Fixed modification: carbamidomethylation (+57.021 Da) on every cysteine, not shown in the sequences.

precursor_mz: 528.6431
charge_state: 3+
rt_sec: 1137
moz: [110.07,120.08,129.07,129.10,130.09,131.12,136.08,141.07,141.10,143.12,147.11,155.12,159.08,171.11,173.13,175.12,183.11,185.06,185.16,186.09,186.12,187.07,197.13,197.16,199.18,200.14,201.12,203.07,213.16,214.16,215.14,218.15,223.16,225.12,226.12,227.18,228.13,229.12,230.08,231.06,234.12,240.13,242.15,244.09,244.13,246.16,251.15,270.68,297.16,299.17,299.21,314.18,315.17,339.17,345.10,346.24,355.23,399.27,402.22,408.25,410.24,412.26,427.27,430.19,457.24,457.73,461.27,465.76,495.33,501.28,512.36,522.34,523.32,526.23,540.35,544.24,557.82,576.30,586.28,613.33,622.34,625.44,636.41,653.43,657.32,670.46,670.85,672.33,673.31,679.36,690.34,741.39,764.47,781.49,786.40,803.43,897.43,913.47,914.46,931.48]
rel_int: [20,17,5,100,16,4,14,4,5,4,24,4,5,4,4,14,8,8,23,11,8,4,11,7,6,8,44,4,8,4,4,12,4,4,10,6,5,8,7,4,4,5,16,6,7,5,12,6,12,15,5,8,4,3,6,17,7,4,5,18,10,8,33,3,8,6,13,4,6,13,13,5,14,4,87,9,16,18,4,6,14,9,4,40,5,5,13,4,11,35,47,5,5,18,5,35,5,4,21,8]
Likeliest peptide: KGQLLIQLNDDKAK
Assignment confidence: 0.99
Molecular formula: C69H122N20O22
Theoretical neutral mass: 1582.9043 Da
Bond coverage: 12 of 13
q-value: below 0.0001
Species: Aliivibrio salmonicida
Measured neutral mass: 1582.907 Da
Order not shown by the fragments: K1-G2
Explained peaks:
* 147.11 = y1
* 218.15 = y2
* 346.24 = y3
* 461.27 = y4
* 576.30 = y5
* 690.34 = y6
* 803.43 = y7
* 402.22 = y7²⁺
* 931.48 = y8
* 186.12 = b2
* 314.18 = b3
* 427.27 = b4
* 540.35 = b5
* 270.68 = b5²⁺
* 653.43 = b6
* 781.49 = b7
* 129.10 = y1-H2O
* 130.09 = y1-NH3
* 200.14 = y2-H2O
* 201.12 = y2-NH3
* 672.33 = y6-H2O
* 673.31 = y6-NH3
* 786.40 = y7-NH3
* 913.47 = y8-H2O
* 914.46 = y8-NH3
* 457.24 = y8-H2O²⁺
* 457.73 = y8-NH3²⁺
* 297.16 = b3-NH3
* 410.24 = b4-NH3
* 522.34 = b5-H2O
* 523.32 = b5-NH3
* 636.41 = b6-NH3
* 764.47 = b7-NH3
* 399.27 = a4
* 512.36 = a5
* 625.44 = a6
* 186.09 = GQ internal
* 199.18 = LL-CO internal
* 203.07 = DD-CO internal
* 214.16 = QL-CO internal
* 227.18 = LL internal
* 228.13 = LN internal
* 230.08 = ND internal
* 231.06 = DD internal
* 242.15 = QL internal
* 244.13 = DK internal
* 299.17 = GQL internal
* 315.17 = DKA internal
* 345.10 = NDD internal
* 355.23 = QLL internal
* 412.26 = GQLL internal
* 430.19 = DDKA internal

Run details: Sample from Aliivibrio salmonicida LFI1238. Sample details: strain: LFI1238; medium: minimal medium with 1% beta-chitin as sole carbon source; time: mid-exponential phase. Proteins were digested with trypsin. Instrument: Q Exactive, HCD.